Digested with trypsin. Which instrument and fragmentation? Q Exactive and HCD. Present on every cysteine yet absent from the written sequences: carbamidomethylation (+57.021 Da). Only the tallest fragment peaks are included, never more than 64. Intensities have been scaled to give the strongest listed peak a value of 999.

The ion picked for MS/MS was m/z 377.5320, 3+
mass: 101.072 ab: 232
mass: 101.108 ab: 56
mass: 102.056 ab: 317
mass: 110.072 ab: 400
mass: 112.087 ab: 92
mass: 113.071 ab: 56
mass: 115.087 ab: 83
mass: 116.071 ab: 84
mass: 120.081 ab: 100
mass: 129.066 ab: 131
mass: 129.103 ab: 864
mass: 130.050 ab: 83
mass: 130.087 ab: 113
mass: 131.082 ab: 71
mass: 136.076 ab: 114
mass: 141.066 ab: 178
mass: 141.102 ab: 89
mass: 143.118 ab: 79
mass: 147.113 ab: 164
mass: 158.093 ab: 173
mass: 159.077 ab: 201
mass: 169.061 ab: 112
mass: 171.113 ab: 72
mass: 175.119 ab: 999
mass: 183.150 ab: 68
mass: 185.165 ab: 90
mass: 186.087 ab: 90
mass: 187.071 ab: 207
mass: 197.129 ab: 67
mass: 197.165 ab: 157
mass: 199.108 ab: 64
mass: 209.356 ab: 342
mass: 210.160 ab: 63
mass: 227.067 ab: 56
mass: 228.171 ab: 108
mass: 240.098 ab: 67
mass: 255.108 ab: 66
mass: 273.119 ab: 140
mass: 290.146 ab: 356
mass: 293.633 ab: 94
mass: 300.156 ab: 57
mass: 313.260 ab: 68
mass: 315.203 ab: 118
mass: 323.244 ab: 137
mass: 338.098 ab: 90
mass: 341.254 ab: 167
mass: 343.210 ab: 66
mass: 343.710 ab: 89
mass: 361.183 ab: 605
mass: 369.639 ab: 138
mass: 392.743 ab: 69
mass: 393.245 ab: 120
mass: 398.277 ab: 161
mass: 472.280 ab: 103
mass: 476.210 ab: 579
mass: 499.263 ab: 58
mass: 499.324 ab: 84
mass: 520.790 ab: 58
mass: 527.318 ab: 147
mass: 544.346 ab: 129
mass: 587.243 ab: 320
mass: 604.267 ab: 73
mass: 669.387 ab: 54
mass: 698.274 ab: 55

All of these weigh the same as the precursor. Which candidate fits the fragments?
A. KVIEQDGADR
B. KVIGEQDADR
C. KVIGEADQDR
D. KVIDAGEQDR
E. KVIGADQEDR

Answer: B
Matched fragment ions of the b and y series: 5 for A, 9 for B, 7 for C, 6 for D and 5 for E.

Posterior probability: 99%
Annotated peaks: 101.07: imm(Q), 101.11: a1, 102.06: imm(E), 112.09: imm(R-NH3), 143.12: internal IG-CO, 158.09: y1-NH3, 159.08: internal GE-CO, 169.06: internal GE-H2O, 171.11: internal IG, 175.12: y1, 187.07: internal GE, 210.16: b2-H2O, 228.17: b2, 273.12: y2-NH3, 290.15: y2, 293.63: y5-H2O++, 300.16: internal IGE, 313.26: a3, 323.24: b3-H2O, 341.25: b3, 361.18: y3, 398.28: b4, 476.21: y4, 499.32: a5, 527.32: b5, 587.24: y5-NH3, 604.27: y5